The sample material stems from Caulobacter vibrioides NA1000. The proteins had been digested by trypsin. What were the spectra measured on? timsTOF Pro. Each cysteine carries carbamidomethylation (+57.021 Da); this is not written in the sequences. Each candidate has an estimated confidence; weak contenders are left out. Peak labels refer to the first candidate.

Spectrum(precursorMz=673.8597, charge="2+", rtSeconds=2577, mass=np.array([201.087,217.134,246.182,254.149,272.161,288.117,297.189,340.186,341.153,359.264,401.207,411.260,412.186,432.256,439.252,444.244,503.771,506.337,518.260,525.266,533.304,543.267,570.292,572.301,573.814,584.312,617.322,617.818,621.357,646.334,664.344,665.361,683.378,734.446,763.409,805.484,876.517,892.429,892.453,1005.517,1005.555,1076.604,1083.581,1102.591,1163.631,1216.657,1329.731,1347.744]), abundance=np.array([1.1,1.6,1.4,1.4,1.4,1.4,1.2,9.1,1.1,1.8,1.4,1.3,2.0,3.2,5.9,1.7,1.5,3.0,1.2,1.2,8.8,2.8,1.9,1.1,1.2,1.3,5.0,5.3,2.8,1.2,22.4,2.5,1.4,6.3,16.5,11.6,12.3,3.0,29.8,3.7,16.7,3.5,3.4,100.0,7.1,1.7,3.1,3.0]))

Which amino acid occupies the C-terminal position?
Arginine, written R.

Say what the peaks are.
432.26 is y4, 533.30 is y5, 664.34 is y6, 763.41 is y7, 892.45 is y8, 1102.59 is y10, 617.32 is y11^2, 584.31 is b5, 683.38 is b6, 646.33 is y6-H2O, 217.13 is a2, 340.19 is internal PLE, 439.25 is internal PLEV, 570.29 is internal PLEVM, 617.82 is y11^2 M+1

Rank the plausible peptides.
IMPLEVMTGSLR (secure, 99%)

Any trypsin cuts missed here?
There are none.